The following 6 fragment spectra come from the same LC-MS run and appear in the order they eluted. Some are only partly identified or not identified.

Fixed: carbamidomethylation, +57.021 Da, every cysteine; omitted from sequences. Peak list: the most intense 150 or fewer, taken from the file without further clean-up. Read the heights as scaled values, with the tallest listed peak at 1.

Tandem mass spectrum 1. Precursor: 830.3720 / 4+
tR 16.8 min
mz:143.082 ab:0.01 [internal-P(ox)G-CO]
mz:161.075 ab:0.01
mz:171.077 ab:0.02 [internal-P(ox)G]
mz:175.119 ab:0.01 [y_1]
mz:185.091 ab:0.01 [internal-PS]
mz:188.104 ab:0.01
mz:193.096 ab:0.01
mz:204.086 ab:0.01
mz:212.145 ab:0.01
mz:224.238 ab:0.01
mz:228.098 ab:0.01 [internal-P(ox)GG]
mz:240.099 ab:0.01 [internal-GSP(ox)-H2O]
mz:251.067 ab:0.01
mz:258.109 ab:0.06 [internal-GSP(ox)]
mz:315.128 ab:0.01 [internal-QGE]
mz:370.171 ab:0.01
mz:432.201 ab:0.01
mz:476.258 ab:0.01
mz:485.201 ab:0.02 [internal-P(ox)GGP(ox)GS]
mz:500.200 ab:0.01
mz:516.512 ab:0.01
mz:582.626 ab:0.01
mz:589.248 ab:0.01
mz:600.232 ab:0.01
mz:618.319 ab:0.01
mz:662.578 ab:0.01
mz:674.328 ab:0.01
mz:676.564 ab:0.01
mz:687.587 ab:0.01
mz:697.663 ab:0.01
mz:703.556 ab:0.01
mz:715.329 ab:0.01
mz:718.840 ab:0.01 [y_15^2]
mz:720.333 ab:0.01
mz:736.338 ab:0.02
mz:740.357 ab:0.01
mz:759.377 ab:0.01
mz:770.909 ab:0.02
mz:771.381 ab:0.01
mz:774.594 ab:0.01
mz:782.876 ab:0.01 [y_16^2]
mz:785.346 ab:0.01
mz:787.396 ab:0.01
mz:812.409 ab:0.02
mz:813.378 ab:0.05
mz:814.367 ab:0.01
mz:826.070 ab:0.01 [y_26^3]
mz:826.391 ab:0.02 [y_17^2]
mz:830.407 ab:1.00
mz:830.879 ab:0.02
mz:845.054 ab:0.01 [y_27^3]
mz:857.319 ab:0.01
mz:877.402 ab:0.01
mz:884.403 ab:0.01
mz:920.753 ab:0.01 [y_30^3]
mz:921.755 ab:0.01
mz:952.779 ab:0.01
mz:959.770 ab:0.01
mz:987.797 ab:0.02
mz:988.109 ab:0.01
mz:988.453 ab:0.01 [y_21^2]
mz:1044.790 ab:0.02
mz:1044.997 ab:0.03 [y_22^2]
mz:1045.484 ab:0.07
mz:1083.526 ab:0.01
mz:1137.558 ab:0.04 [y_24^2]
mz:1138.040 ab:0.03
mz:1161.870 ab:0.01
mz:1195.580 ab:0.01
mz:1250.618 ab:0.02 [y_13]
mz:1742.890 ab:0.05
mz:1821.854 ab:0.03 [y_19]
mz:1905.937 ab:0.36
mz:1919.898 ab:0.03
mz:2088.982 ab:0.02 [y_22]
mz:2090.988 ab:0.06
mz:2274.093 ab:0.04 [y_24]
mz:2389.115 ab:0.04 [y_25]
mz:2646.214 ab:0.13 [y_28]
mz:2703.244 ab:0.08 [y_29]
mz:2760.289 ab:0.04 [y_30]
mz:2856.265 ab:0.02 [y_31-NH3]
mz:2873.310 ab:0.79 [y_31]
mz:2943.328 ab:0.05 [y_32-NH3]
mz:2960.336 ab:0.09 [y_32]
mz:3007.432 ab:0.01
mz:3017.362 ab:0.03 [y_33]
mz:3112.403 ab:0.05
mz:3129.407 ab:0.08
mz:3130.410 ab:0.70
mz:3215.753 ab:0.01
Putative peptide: GM(ox)PGSP(ox)GGP(ox)GSDGKP(ox)GPP(ox)GSQGESGRP(ox)GPP(ox)GPSGPR, long shot or GMP(ox)GSP(ox)GGP(ox)GSDGKP(ox)GPP(ox)GSQGESGRP(ox)GP(ox)PGPSGPR, long shot
These differ only in where the modification sits.

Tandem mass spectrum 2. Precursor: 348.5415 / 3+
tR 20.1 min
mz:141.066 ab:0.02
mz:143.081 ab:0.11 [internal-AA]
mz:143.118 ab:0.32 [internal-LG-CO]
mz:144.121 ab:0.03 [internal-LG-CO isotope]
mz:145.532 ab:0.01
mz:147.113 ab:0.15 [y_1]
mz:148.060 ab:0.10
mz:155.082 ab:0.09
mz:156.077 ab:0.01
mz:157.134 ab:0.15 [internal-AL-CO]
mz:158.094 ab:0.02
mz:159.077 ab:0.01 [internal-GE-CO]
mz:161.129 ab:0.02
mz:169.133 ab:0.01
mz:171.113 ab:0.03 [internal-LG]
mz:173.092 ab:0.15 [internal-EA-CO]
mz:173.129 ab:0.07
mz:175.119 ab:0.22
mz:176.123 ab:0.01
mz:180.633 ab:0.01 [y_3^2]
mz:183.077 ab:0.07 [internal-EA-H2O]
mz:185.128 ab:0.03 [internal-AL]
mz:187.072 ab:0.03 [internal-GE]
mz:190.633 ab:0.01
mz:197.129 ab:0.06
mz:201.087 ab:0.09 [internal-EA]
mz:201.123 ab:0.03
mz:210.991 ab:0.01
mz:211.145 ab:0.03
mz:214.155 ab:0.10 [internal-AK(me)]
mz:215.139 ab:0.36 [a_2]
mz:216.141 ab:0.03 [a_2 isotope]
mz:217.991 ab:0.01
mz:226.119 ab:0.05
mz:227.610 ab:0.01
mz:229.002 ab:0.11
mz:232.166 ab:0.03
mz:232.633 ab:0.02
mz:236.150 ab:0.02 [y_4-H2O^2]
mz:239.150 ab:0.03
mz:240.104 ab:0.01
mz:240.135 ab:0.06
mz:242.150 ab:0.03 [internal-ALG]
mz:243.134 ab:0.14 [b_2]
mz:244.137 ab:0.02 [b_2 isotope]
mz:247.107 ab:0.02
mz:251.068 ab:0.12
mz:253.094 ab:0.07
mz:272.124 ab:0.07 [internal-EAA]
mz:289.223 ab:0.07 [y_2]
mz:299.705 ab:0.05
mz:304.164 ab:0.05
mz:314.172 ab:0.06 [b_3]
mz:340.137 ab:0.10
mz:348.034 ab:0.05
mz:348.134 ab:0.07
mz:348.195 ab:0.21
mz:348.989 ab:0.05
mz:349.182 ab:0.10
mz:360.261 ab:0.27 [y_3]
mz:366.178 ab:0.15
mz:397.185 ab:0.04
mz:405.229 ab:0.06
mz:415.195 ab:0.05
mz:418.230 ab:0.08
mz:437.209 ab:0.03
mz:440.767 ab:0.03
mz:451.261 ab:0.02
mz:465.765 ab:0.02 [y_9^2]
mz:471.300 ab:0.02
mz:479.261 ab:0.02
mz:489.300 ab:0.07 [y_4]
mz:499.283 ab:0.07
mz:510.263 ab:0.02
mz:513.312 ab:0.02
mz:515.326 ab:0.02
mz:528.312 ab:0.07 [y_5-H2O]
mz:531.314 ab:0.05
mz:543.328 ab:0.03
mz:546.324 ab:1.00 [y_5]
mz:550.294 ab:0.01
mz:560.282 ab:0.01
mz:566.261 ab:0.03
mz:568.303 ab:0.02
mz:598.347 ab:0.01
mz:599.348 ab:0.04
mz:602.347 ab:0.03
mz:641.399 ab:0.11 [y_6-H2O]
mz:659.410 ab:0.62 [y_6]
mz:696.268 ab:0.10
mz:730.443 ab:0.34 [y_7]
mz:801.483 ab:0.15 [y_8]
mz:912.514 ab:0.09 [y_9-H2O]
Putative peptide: LEAALGEAK(me)K, likely or LEAALGEAKK(me), long shot
These differ only in where the modification sits.
From protein: Prelamin-A/C (LMNA, P02545)

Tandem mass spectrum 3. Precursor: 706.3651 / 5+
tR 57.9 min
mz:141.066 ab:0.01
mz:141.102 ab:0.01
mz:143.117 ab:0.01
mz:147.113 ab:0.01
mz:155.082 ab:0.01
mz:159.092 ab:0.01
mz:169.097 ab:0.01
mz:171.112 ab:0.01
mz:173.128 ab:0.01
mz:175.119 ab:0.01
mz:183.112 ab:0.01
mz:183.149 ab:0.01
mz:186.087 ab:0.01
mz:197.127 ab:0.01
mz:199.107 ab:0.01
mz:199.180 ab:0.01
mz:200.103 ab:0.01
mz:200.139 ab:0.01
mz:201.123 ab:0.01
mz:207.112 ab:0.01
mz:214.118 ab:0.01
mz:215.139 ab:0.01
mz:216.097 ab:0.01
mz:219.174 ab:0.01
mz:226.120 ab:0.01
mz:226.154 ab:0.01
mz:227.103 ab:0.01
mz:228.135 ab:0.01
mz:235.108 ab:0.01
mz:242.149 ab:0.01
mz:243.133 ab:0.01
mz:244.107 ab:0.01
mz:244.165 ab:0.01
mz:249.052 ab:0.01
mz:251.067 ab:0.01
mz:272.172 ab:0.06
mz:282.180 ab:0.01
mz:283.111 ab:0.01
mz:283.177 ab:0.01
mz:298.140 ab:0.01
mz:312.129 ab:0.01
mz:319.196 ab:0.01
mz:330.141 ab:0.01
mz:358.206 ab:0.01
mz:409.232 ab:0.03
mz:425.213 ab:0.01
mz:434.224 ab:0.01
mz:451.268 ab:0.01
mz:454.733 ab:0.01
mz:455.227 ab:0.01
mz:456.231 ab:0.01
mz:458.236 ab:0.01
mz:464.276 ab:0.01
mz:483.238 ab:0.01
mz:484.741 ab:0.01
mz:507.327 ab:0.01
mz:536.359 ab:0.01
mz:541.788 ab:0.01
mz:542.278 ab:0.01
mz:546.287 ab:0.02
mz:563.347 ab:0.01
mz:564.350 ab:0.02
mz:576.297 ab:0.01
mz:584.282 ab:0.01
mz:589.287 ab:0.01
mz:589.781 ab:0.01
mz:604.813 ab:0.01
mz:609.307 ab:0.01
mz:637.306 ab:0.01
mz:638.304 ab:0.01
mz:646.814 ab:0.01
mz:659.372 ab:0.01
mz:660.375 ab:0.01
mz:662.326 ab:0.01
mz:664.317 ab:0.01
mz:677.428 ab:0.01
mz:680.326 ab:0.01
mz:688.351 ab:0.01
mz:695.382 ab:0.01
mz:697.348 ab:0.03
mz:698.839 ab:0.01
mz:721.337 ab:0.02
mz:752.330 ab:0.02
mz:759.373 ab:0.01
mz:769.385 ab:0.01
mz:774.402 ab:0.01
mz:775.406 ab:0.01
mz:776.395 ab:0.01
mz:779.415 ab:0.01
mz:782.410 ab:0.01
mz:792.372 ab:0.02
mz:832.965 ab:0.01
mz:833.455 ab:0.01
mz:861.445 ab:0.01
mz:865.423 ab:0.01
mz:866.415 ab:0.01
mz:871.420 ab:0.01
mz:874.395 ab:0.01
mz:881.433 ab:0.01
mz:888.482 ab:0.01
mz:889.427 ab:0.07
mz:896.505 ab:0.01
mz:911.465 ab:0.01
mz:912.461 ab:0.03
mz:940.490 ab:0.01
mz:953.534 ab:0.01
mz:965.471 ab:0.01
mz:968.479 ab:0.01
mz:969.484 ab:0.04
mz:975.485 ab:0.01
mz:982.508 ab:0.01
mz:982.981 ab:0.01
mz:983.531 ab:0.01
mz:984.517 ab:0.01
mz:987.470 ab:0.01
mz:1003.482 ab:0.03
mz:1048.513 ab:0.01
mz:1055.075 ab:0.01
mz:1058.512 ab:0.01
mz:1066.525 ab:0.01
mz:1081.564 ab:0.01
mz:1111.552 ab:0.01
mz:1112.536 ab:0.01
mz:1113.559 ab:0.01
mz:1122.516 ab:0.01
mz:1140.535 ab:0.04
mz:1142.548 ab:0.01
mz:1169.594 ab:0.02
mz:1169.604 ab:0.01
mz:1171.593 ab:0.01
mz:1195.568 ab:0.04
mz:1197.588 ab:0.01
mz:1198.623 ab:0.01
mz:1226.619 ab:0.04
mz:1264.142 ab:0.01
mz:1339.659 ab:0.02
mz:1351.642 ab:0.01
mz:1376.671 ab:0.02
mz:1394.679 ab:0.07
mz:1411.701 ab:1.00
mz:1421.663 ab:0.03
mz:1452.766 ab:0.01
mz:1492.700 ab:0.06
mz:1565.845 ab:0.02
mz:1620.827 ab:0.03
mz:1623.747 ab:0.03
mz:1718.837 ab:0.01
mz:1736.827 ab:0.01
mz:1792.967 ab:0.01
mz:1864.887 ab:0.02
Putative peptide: unassigned

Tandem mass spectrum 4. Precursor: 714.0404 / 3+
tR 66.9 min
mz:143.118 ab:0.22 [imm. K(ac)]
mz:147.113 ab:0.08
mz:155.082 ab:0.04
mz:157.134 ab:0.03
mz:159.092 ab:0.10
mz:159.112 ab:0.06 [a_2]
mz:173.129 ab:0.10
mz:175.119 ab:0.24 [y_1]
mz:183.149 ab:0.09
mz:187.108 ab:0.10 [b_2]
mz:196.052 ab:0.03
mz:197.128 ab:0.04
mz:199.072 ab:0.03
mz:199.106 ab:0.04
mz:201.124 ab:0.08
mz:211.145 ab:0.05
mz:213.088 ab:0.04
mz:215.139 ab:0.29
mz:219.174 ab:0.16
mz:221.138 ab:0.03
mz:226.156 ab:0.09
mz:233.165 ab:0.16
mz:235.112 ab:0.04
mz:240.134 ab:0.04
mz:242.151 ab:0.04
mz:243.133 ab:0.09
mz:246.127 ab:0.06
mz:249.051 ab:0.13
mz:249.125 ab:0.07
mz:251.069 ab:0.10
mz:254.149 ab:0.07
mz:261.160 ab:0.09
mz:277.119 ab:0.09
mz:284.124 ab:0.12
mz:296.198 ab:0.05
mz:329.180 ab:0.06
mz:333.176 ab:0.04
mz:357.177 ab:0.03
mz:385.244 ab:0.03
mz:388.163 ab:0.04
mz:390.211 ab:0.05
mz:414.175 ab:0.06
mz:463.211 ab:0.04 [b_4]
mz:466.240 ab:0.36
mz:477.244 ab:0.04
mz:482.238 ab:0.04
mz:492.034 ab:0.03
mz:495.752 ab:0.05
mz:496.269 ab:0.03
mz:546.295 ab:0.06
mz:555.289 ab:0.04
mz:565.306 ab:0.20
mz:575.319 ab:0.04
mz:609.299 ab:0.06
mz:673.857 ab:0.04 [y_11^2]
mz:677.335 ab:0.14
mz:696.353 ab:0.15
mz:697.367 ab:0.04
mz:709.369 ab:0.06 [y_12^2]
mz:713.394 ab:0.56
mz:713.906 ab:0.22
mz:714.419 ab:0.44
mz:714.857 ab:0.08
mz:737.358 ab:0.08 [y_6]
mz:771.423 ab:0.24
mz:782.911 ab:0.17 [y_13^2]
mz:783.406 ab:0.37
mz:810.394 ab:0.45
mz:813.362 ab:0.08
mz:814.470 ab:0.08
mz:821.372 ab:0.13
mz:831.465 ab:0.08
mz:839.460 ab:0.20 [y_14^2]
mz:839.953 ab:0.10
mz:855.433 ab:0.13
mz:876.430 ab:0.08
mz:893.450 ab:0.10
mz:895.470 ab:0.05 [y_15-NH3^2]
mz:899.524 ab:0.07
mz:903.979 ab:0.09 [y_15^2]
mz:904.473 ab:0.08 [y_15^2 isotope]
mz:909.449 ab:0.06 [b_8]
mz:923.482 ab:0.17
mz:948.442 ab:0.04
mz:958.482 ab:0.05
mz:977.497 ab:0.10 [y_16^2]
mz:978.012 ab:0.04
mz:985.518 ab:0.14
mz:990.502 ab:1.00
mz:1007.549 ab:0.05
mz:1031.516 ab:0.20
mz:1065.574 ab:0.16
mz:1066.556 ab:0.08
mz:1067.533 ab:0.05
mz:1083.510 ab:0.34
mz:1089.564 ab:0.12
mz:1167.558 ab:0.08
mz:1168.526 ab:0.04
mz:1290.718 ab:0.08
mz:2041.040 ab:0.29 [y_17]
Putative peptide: VSFELFADKVPK(ac)TAENFR, toss-up or VSFELFADK(ac)VPKTAENFR, long shot
These differ only in where the modification sits.

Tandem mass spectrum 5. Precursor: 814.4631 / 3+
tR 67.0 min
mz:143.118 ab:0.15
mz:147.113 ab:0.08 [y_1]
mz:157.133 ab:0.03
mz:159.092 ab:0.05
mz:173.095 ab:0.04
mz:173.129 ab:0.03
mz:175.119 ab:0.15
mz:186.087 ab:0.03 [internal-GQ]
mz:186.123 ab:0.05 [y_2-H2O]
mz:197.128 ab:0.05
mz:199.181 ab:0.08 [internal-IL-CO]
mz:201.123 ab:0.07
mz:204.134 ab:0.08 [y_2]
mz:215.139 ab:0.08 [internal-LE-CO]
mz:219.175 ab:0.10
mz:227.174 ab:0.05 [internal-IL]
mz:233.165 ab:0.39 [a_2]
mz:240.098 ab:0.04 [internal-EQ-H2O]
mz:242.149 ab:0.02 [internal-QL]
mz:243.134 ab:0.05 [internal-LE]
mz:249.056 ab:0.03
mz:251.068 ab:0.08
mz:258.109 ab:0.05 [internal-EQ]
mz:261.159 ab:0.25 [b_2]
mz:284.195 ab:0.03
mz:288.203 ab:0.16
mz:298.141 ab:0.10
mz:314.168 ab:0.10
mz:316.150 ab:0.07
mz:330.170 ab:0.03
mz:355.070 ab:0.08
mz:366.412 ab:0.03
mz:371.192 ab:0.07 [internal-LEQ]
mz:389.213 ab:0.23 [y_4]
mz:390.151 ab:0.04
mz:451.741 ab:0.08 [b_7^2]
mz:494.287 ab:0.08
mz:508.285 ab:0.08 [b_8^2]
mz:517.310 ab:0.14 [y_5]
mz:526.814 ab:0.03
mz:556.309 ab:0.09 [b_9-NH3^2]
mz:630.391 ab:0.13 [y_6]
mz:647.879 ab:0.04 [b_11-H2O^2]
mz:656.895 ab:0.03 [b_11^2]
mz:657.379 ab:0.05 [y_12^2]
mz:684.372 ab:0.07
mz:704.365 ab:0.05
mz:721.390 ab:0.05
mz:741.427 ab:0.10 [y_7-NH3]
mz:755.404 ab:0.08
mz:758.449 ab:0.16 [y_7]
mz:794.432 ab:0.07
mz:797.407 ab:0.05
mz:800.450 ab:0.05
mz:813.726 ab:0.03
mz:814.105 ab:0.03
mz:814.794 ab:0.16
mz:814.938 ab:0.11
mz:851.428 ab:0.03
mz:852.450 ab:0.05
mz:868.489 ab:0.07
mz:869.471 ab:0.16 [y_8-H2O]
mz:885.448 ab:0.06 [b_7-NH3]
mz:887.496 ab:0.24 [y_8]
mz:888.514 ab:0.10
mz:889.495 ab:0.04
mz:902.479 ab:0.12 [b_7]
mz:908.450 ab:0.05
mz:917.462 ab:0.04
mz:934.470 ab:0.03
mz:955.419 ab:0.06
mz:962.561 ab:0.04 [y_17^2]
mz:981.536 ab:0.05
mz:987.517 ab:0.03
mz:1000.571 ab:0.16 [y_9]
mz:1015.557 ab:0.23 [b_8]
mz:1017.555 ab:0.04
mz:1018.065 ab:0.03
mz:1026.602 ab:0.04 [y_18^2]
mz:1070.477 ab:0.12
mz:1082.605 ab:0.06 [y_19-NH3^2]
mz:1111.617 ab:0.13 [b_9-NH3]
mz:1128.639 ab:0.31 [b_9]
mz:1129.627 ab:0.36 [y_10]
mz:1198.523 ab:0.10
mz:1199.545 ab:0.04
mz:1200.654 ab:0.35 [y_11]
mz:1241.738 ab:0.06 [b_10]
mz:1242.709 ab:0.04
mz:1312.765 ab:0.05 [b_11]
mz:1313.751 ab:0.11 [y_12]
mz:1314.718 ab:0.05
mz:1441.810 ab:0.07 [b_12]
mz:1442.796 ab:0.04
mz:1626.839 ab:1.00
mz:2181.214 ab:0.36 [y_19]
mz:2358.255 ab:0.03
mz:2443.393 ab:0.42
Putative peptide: FLEQQNK(me)ILLAELEQLKGQGK, very likely
Theoretical neutral mass: 2440.3690 Da | From protein: Vimentin (VIM, P08670)

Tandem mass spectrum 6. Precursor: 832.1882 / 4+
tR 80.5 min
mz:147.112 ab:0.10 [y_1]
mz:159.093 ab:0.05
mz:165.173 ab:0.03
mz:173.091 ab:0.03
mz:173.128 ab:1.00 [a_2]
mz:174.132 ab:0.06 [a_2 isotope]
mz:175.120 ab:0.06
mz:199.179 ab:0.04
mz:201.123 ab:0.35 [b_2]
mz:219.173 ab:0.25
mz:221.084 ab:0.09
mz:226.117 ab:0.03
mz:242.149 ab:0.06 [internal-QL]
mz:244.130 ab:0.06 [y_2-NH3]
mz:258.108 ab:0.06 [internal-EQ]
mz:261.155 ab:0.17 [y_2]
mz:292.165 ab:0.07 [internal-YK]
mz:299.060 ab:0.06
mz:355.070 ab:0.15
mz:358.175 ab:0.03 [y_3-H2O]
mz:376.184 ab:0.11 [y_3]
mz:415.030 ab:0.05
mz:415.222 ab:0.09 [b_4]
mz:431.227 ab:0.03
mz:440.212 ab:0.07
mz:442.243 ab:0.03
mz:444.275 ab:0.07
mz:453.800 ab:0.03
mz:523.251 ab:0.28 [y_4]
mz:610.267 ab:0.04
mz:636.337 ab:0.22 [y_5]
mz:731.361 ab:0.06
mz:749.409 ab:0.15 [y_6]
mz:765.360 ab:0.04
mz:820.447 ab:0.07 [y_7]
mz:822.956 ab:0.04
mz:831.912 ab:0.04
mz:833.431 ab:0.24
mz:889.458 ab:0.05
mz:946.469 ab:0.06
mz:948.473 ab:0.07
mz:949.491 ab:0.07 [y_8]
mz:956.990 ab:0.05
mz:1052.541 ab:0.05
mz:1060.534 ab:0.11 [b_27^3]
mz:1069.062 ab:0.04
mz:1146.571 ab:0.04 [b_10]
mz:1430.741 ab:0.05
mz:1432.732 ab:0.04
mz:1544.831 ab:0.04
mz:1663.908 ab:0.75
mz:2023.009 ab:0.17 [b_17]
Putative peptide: SIVDYKPN(deam)LDLLEQQHQLIQEALIFDNK, likely

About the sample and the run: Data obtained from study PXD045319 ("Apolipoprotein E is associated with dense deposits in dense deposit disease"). The biological material was derived from Homo sapiens. Sample details: material: laser-microdissected glomeruli (FFPE kidney biopsy); clinical group: C3 glomerulonephritis. Proteins were digested with trypsin.